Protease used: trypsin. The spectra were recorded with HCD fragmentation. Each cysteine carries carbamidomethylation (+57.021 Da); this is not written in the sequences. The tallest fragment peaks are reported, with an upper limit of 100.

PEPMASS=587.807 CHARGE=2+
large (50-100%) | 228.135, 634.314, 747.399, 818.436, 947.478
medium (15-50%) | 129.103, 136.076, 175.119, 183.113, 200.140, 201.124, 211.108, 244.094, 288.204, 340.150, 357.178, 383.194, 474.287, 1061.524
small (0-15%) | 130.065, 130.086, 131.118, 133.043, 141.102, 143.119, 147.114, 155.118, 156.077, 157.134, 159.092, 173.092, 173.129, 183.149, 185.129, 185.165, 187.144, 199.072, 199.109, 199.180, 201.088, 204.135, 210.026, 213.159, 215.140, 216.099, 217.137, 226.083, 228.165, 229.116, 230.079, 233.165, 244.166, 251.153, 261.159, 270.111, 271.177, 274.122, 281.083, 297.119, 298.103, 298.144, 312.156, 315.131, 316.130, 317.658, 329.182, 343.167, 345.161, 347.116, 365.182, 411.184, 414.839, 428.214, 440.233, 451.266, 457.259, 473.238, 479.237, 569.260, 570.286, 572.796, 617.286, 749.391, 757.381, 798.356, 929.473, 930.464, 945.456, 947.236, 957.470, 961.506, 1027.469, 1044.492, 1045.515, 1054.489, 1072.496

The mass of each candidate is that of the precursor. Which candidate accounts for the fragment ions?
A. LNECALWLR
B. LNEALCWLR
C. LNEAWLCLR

Best fit: B
Count of matched b and y ions: 8 for A, 12 for B and 9 for C.

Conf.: 99%
Marked peaks: 947.478 (y7); 747.399 (y5); 634.314 (y4); 818.436 (y6); 228.135 (b2); 1061.524 (y8); 211.108 (b2-NH3); 175.119 (y1); 474.287 (y3); 340.150 (b3-NH3); 357.178 (b3); 244.094 (int NE); 200.140 (a2); 288.204 (y2); 411.184 (b4-NH3); 315.131 (int NEA); 157.134 (int AL-CO); 428.214 (b4); 929.473 (y7-H2O); 226.083 (int NE-H2O); 1044.492 (y8-NH3); 216.099 (int NE-CO); 617.286 (y4-NH3); 347.116 (int CW); 159.092 (W immonium); 297.119 (int NEA-H2O); 133.043 (C(cam) immonium); 274.122 (int LC); 457.259 (y3-NH3); 201.088 (int EA); 317.658 (y4 2+); 173.092 (int EA-CO); 345.161 (int ALC); 185.129 (int AL); 329.182 (a3); 271.177 (y2-NH3)